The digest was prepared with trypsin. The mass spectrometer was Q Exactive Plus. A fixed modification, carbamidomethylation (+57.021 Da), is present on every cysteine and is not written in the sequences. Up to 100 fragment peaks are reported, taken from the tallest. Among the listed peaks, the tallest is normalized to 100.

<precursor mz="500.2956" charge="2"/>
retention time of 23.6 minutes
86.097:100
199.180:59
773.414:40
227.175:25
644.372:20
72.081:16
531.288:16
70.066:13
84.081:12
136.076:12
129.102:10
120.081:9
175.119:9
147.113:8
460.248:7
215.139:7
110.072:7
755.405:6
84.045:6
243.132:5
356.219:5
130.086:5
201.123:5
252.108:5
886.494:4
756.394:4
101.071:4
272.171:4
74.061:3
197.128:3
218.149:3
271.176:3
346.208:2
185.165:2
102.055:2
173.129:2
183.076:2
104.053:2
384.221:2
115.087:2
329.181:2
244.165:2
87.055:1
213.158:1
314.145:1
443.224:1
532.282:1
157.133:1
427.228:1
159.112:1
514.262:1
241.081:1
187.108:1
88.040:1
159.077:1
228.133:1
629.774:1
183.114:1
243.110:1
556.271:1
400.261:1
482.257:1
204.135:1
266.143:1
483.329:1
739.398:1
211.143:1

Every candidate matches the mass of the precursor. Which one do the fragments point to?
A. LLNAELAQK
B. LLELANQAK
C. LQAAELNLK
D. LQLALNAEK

B: LLELANQAK. Matched ions (b and y): 5 for A, 11 for B, 4 for C and 2 for D.

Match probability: 99%
Fragment annotation: [(84.05, "imm E-H2O"), (84.08, "imm K-NH3"), (86.10, "imm L/I"), (87.06, "imm N"), (101.07, "imm Q"), (102.06, "imm E"), (129.10, "y1-H2O"), (130.09, "y1-NH3"), (147.11, "y1"), (199.18, "a2"), (201.12, "y2-NH3"), (215.14, "LE-CO internal"), (218.15, "y2"), (227.18, "b2"), (243.11, "NQ internal"), (243.13, "LE internal"), (266.14, "y5^2"), (314.15, "ANQ internal"), (329.18, "y3-NH3"), (346.21, "y3"), (356.22, "b3"), (427.23, "LANQ internal"), (443.22, "y4-NH3"), (460.25, "y4"), (514.26, "y5-NH3"), (531.29, "y5"), (644.37, "y6"), (755.41, "y7-H2O"), (756.39, "y7-NH3"), (773.41, "y7"), (886.49, "y8")]